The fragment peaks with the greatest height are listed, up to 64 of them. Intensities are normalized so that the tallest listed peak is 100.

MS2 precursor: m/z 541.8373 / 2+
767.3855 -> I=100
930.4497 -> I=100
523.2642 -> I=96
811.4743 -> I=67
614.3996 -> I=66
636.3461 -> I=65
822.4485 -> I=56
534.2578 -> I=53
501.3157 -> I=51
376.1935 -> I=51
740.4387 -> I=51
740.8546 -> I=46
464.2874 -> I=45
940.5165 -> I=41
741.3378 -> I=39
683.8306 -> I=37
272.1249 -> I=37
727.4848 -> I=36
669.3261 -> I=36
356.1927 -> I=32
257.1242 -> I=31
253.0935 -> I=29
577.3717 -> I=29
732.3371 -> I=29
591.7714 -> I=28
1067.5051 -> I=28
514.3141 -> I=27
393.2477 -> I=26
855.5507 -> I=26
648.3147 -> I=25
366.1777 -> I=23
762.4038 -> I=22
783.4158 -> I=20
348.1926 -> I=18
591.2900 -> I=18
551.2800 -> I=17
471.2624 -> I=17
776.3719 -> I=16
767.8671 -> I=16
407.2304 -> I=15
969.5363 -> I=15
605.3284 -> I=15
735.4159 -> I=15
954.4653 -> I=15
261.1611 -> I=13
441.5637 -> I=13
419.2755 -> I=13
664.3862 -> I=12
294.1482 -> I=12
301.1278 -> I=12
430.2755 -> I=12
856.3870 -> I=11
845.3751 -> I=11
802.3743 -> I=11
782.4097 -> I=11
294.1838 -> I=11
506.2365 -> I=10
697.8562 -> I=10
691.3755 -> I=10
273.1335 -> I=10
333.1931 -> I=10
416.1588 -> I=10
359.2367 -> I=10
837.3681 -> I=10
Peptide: LNQLIAAAIR
Probability: 0.90
Precursor error: -0.7 ppm
Bond coverage: 6 of 9
Precursor neutral mass: 1081.660 Da
Marked peaks:
356.19	b3
359.24	y3
430.28	y4
501.32	y5
614.40	y6
727.48	y7
855.55	y8
Probably mixed in: AANALDHYMLFSNR, 3+, precursor 541.60. Ions: b3 257.12, y3 376.19, y4 523.26, y5 636.35, y6 767.39, y7 930.45, y8 1067.51

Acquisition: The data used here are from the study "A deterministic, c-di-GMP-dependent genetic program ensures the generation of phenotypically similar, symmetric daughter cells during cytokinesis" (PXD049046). Organism: Myxococcus xanthus. Recorded for this sample: material: cells; treatment: biotin 100 µM and cephalexin 35 µg/ml; time: 4 h; medium: 1% CTT liquid medium; extract: streptavidin enrichment of biotinylated proteins, on-bead tryptic digest. Cleaved with trypsin. Spectra were recorded on Orbitrap Exploris 480 using HCD fragmentation.